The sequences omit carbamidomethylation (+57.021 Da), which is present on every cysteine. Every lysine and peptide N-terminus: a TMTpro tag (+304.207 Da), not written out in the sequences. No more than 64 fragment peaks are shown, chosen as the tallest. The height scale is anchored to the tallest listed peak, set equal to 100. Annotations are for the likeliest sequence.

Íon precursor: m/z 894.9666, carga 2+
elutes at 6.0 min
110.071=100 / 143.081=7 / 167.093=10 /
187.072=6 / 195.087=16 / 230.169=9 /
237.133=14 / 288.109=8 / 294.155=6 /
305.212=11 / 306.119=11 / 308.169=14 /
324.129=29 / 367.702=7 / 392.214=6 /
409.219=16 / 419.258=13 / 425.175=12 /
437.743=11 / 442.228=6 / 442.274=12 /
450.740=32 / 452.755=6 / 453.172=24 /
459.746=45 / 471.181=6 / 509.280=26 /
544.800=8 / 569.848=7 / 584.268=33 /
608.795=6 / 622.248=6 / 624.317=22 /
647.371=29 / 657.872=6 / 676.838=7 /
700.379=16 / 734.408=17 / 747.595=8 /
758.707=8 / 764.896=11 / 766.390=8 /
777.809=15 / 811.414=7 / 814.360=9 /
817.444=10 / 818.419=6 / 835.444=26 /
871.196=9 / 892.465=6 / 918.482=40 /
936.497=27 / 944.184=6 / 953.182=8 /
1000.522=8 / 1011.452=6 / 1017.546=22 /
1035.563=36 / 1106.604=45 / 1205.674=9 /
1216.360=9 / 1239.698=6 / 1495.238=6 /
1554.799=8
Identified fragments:
immonium H 110.071
int HG-CO 167.093
int GE 187.072
int HG 195.087
int VH 237.133
int VHG 294.155
cleaved tag 305.212
int HGE-H2O 306.119
int AVH 308.169
int HGE 324.129
b1 419.258
int HGEE 453.172
y5 584.268
b3 647.371
y13-H2O++ 676.838
b11++ 700.379
b4 734.408
b12++ 764.896
b5-H2O 817.444
b5-NH3 818.419
b5 835.444
b6-H2O 918.482
b6 936.497
b7-H2O 1017.546
b7 1035.563
b8 1106.604
b9 1205.674
Peptide: NLDSTTVAVHGEEI
Conf.: confident
Modified residues: only the fixed ones
Share of listed intensity explained: 60%
Bonds covered: 10 of 13
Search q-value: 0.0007
From protein: Cysteine and glycine-rich protein 1 (CSRP1, P21291)
Position in protein: 43-56
Taxon: Homo sapiens
Observed mass: 1787.919 Da
Order not fixed by the main ion series: L2-D3, H10-G11, E13-I14

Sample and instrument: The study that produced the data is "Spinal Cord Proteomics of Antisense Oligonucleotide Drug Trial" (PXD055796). The biological source of the sample is Homo sapiens. Experimental condition: run type: fraction series; material: spinal cord tissue; extract: high-pH reversed-phase peptide fraction; fraction: 43. The sample was digested using trypsin. Recorded with HCD fragmentation (instrument: Orbitrap Astral).